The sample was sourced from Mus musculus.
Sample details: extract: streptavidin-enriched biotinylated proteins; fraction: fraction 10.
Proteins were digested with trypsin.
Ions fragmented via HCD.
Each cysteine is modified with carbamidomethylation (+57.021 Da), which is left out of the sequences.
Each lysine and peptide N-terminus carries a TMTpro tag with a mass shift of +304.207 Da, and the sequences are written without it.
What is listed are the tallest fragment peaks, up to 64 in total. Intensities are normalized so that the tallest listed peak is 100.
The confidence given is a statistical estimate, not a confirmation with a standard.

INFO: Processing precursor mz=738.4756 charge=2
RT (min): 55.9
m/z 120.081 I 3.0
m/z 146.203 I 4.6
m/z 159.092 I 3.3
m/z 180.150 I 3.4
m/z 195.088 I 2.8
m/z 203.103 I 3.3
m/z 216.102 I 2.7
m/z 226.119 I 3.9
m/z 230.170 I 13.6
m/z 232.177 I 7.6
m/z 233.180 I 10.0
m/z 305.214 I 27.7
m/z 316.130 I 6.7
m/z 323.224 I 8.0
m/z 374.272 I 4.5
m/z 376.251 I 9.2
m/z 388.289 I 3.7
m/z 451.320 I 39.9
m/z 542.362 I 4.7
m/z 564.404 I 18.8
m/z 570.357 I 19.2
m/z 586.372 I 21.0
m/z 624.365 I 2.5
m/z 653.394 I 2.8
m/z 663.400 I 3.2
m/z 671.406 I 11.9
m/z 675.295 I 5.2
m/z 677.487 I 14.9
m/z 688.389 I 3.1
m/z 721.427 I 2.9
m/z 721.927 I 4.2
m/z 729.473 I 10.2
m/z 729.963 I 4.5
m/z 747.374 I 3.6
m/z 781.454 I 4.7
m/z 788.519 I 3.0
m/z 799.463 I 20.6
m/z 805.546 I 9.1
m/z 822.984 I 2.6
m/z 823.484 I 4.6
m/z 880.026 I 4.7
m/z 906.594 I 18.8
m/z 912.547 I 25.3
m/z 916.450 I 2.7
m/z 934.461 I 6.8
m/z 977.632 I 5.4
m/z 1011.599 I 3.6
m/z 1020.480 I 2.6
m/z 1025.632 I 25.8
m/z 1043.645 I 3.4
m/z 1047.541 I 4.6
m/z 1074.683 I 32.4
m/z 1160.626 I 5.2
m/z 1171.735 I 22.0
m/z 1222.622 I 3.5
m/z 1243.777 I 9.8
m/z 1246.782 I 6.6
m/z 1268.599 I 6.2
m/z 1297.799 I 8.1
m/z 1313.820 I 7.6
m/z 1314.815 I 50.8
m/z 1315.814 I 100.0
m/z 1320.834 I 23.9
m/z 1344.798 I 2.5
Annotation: cleaved tag = 305.214; a1 = 374.272; y1 = 451.320; a3 = 542.362; y2 = 564.404; b3 = 570.357; b4-H2O = 653.394; b4 = 671.406; y3 = 677.487; p-H2O++ = 729.473; p-NH3++ = 729.963; b5-H2O = 781.454; y4-NH3 = 788.519; b5 = 799.463; y4 = 805.546; y5 = 906.594; b6 = 912.547; y6 = 977.632; b7 = 1025.632; y7 = 1074.683
Potential peptides:
- PPATQLLK (prob. 0.99)
Molecular formula: C56[13C]14H120N12[15N]4O17 | Mass error: -0.1 ppm | Matched intensity: 42% | Bond coverage: 7 of 7 | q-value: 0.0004 | From protein: Cysteine--tRNA ligase, cytoplasmic (Cars1, Q9ER72) | Location: 203-210 | Precursor neutral mass: 1474.937 Da | Order not shown by the fragments: none